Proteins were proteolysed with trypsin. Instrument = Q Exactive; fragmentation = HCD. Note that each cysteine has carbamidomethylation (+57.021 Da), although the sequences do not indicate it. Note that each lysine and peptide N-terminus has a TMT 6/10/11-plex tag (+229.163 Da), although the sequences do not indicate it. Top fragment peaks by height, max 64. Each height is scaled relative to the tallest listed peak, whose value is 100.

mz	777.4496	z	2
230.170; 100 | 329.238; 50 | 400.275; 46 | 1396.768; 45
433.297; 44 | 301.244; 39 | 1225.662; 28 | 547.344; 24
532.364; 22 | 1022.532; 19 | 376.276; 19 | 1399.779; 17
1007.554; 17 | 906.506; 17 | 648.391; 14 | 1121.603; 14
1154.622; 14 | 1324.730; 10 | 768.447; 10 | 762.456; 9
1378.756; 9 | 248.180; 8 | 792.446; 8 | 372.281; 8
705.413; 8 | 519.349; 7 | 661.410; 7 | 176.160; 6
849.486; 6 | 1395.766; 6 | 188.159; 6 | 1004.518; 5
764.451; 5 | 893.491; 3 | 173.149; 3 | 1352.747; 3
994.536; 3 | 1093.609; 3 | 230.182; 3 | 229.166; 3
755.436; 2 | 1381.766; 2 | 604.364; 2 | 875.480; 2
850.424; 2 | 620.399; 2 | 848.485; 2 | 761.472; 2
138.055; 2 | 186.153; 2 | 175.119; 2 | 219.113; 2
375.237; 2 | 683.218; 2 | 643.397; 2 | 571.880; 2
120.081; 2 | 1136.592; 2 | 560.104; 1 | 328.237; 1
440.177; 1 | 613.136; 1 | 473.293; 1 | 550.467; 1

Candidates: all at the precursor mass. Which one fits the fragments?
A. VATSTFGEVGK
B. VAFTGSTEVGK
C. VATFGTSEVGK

B fits best. Count the b and y ions that match: 11 for A, 19 for B and 15 for C.

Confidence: 0.99
Ion assignments: 120.081 (immonium F), 219.113 (internal-AF), 230.170 (cleaved tag), 301.244 (a(1)), 329.238 (b(1)), 372.281 (a(2)), 376.276 (y(1)), 400.275 (b(2)), 433.297 (y(2)), 519.349 (a(3)), 532.364 (y(3)), 547.344 (b(3)), 620.399 (a(4)), 643.397 (y(4)-H2O), 648.391 (b(4)), 661.410 (y(4)), 705.413 (b(5)), 762.456 (y(5)), 764.451 (a(6)), 768.447 (precursor-H2O++), 792.446 (b(6)), 849.486 (y(6)), 875.480 (b(7)-H2O), 893.491 (b(7)), 906.506 (y(7)), 994.536 (a(8)), 1004.518 (b(8)-H2O), 1007.554 (y(8)), 1022.532 (b(8)), 1093.609 (a(9)), 1121.603 (b(9)), 1154.622 (y(9)), 1225.662 (y(10))